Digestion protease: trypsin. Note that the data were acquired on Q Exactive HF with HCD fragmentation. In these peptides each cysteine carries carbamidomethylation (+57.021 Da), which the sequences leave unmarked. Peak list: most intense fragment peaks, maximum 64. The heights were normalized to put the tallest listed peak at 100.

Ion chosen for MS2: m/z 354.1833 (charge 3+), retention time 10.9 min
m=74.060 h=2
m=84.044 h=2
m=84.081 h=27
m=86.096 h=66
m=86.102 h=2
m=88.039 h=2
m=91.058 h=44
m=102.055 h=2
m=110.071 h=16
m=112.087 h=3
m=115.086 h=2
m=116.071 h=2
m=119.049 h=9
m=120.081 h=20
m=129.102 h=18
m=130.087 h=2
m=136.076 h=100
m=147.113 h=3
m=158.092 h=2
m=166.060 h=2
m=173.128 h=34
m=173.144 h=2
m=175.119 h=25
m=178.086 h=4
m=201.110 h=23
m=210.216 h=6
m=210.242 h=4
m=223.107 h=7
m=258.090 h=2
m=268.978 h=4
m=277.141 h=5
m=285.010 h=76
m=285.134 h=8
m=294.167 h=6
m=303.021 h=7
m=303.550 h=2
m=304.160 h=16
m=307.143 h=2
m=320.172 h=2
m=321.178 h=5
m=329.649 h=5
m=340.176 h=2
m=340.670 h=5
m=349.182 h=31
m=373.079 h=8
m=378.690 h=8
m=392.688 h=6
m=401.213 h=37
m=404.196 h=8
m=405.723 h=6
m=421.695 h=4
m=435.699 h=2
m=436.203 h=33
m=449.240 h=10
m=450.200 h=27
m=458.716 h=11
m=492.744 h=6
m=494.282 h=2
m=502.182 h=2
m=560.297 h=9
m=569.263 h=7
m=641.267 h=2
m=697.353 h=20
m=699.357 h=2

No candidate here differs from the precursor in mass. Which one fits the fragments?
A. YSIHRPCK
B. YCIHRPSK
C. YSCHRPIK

A, sequence YSIHRPCK. Matching b and y ions: 9 for A, 3 for B and 4 for C.

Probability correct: 99%
Assignments: imm(Y) at 136.076, imm(L/I) at 86.096, y5^2 at 349.182, imm(K-NH3) at 84.081, y5 at 697.353, y1-H2O at 129.102, imm(H) at 110.071, y7^2 at 449.240, y4 at 560.297, y3 at 404.196, a2 at 223.107, y6^2 at 405.723, y5-NH3^2 at 340.670, y1 at 147.113, imm(R-NH3) at 112.087, y1-NH3 at 130.087, b5-H2O^2 at 320.172, internal SIHR at 494.282, y2 at 307.143, y1^2 at 74.060